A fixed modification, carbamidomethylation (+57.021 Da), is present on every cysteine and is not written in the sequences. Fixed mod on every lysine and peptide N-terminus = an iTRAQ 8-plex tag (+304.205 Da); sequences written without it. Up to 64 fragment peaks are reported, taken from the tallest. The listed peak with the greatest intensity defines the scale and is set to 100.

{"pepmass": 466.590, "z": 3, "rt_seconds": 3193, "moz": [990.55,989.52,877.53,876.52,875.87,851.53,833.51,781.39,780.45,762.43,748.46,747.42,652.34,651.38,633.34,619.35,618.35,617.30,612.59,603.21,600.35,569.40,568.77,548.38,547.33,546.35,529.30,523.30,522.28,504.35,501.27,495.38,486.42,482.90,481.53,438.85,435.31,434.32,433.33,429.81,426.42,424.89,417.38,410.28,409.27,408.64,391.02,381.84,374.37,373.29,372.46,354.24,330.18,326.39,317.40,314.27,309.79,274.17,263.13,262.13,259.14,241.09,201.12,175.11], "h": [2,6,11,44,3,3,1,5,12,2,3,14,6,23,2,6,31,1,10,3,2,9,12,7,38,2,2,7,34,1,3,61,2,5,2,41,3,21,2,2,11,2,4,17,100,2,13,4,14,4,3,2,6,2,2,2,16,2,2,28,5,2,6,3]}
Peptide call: EIAEELFSR
Match confidence: almost certain, 99%
Also possible: none in contention
Modifications: only the fixed ones
Formula: C55[13C]7H100N15[15N]O20
Monoisotopic mass: 1396.7505 Da
Intensity explained: 89%
Precursor neutral mass: 1396.748 Da
Stretches of unproven order: none
Ions assigned:
409.27 → y3
495.38 → b6(2+)
876.52 → b5
438.85 → b5(2+)
547.33 → b2
522.28 → y4
618.35 → b3
262.13 → y2
651.38 → y5
434.32 → b1
410.28 → y3+i
309.79 → b3(2+)
747.42 → b4
374.37 → b4(2+)
391.02 → y6(2+)
568.77 → b7(2+)
780.45 → y6
426.42 → y7(2+)
877.53 → b5+i
612.59 → b8(2+)
523.30 → y4+i
548.38 → b2+i
652.34 → y5+i
989.52 → b6
619.35 → b3+i
781.39 → y6+i
482.90 → y8(2+)
381.84 → y6-18(2+)
748.46 → b4+i
851.53 → y7
435.31 → b1+i
175.11 → y1
326.39 → y5(2+)
633.34 → y5-18
486.42 → b6-18(2+)
990.55 → b6+i

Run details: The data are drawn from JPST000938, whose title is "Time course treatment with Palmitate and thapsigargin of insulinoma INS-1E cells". The specimen is from Rattus rattus. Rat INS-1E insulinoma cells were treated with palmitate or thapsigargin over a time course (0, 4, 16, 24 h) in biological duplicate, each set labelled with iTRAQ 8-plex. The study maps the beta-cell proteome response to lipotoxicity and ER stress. Sample conditions: material: INS-1E insulinoma cells; strain: INS-1E. Digestion was done with trypsin. How were the spectra acquired? On LTQ Orbitrap Velos, using CID. Fragments were measured at unit resolution, so match them within 0.5 m/z.